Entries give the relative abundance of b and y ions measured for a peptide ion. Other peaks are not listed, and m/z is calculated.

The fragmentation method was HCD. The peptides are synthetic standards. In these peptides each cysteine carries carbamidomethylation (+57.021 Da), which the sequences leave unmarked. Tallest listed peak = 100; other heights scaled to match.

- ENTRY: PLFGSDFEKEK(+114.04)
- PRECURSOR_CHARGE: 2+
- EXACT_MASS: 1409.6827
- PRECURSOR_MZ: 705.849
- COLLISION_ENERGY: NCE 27
(211.144, 65) [b2+]
(261.156, 27) [y1+]
(358.213, 14) [b3+]
(415.234, 6) [b4+]
(518.293, 14) [y3+]
(600.780, 23) [y9++]
(647.336, 6) [y4+]
(657.322, 11) [y10++]
(794.404, 22) [y5+]
(909.431, 12) [y6+]
(996.463, 19) [y7+]
(1021.499, 7) [b9+]
(1053.485, 63) [y8+]
(1150.542, 11) [b10+]
(1200.553, 100) [y9+]
(1313.637, 11) [y10+]

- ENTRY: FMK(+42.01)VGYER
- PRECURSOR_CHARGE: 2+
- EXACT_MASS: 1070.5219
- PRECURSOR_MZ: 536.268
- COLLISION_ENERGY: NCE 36
(175.119, 25) [y1+]
(279.116, 8) [b2+]
(304.162, 4) [y2+]
(397.214, 3) [y6++]
(449.222, 28) [b3+]
(462.734, 2) [y7++]
(467.225, 6) [y3+]
(524.246, 84) [y4+]
(605.312, 1) [b5+]
(623.315, 98) [y5+]
(793.420, 100) [y6+]
(924.461, 24) [y7+]

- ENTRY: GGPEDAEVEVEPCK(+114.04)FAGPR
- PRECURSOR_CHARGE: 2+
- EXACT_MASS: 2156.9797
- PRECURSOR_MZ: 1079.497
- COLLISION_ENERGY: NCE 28
(175.119, 1) [y1+]
(212.103, 2) [b3+]
(272.172, 2) [y2+]
(329.193, 8) [y3+]
(341.146, 6) [b4+]
(400.230, 6) [y4+]
(456.173, 9) [b5+]
(527.210, 9) [b6+]
(547.299, 7) [y5+]
(656.252, 20) [b7+]
(755.321, 19) [b8+]
(789.437, 2) [y6+]
(816.396, 1) [y13++]
(851.914, 4) [y14++]
(884.363, 18) [b9+]
(909.428, 2) [y15++]
(949.467, 2) [y7+]
(983.432, 14) [b10+]
(1022.476, 14) [y17++]
(1046.520, 100) [y8+]
(1050.986, 2) [y18++]
(1112.474, 14) [b11+]
(1175.563, 66) [y9+]
(1274.631, 38) [y10+]
(1403.674, 61) [y11+]
(1502.742, 33) [y12+]
(1611.696, 2) [b14+]
(1631.785, 12) [y13+]
(1702.822, 5) [y14+]
(1817.849, 2) [y15+]